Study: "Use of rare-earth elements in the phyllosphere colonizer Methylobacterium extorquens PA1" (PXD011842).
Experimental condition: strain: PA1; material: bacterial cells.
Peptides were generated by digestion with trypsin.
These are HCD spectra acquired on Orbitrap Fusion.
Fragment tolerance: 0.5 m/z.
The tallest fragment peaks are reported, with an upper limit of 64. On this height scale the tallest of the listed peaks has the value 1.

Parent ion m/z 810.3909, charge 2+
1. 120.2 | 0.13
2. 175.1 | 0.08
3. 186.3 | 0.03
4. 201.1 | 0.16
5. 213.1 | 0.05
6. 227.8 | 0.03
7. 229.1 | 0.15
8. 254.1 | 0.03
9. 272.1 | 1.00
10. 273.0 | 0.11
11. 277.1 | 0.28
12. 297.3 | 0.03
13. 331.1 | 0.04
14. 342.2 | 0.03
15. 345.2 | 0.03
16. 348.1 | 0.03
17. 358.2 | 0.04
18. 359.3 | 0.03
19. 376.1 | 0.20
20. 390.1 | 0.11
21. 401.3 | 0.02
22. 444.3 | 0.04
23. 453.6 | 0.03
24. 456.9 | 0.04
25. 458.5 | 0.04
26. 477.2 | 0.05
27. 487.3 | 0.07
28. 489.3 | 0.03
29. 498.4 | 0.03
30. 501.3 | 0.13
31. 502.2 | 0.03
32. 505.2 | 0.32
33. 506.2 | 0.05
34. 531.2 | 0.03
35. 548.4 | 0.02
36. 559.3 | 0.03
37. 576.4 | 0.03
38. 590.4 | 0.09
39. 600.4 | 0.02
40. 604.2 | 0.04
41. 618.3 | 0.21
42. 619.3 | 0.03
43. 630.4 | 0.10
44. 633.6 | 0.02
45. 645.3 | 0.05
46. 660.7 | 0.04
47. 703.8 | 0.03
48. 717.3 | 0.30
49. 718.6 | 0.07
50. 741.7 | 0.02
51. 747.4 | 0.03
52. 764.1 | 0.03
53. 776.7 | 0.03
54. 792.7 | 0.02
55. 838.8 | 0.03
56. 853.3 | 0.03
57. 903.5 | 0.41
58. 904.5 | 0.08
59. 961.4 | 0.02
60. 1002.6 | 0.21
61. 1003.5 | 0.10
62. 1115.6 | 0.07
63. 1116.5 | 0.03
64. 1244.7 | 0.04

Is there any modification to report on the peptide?
No, nothing to report.

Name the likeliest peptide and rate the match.
#1 DLFEIVWSEGGDPR (0.99)

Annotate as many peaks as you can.
272.1 -> y2 | 903.5 -> y8 or b7 | 505.2 -> b4 | 717.3 -> y7 | 1002.6 -> y9 | 618.3 -> b5 | 376.1 -> b3 | 201.1 -> a2 | 229.1 -> b2 | 501.3 -> y5 | 120.2 -> F immonium | 1003.5 -> y9 M+1 | 630.4 -> y6 | 590.4 -> a5 | 175.1 -> y1 | 1115.6 -> y10 | 487.3 -> b4-H2O | 506.2 -> b4 M+1 | 477.2 -> a4 | 1244.7 -> y11 | 358.2 -> b3-H2O | 444.3 -> y4 | 502.2 -> y5 M+1 | 619.3 -> b5 M+1 | 348.1 -> a3 | 1116.5 -> y10 M+1 | 254.1 -> y2-H2O | 600.4 -> b5-H2O

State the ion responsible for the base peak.
You are looking at y2 at m/z 272.1, which corresponds to the last 2 residues (PR), charge 1+.

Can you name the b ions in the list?
b2, b3, b4 and b5.